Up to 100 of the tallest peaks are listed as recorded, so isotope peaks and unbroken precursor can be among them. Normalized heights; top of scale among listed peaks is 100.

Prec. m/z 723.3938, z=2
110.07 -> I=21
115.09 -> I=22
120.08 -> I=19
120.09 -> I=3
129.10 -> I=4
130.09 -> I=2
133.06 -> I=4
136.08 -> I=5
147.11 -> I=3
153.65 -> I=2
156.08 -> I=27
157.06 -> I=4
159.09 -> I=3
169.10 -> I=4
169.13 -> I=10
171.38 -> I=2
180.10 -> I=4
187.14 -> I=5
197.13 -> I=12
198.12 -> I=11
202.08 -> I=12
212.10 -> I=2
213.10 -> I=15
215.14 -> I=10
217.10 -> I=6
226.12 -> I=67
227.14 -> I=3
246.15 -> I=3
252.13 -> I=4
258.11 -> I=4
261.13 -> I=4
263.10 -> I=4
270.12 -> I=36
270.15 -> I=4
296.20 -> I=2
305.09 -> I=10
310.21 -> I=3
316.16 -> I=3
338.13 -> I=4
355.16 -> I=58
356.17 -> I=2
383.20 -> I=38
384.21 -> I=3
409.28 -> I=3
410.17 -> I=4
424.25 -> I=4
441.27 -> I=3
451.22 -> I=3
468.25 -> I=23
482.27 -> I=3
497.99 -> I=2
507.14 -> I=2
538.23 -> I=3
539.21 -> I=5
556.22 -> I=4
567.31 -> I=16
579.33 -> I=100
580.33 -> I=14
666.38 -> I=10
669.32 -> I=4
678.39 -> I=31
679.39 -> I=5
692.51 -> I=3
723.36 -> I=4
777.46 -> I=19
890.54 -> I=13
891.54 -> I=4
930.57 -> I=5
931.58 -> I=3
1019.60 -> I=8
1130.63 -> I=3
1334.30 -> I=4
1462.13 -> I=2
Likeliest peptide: SNPQELVVPVIGGH
Chance of being right: 99%
Modified residues: none
Chemical formula: C64H104N18O20
Calculated mass: 1444.7674 Da
Intensity explained: 77%
Cleavages seen: 11 of 13
Protein: Malate dehydrogenase (SMACR_07106, A0A8S8ZPP0)
Taxon: Sordaria macrospora
Precursor neutral mass: 1444.773 Da
Cleavage: one end was not made by the enzyme
Order not fixed by the main ion series: S1-N2, P3-Q4
Labelled peaks:
156.08	y1
213.10	y2
270.12	y3
383.20	y4
482.27	y5
579.33	y6
678.39	y7
777.46	y8
890.54	y9
1019.60	y10
202.08	b2
669.32	b6
1130.63	y11-NH3
410.17	b4-NH3
538.23	b5-H2O
539.21	b5-NH3
169.13	VP-CO internal
197.13	VP internal
198.12	PQ-CO internal
212.10	NP internal
226.12	PQ internal
258.11	QE internal
296.20	VVP internal
310.21	PVI internal
355.16	PQE internal
409.28	LVVP internal
424.25	PVIGG internal
441.27	ELVV internal
468.25	PQEL internal
567.31	PQELV internal
666.38	PQELVV internal
110.07	imm H
356.17	PQE internal iso1
384.21	y4 iso1
580.33	y6 iso1
891.54	y9 iso1

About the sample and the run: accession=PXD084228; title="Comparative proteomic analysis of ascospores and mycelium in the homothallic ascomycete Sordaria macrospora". Sample: Sordaria macrospora. Experimental condition: genotype: wild type; medium: SWG medium. The sample was digested using trypsin. Fragment spectra were generated by HCD and measured on Q Exactive HF.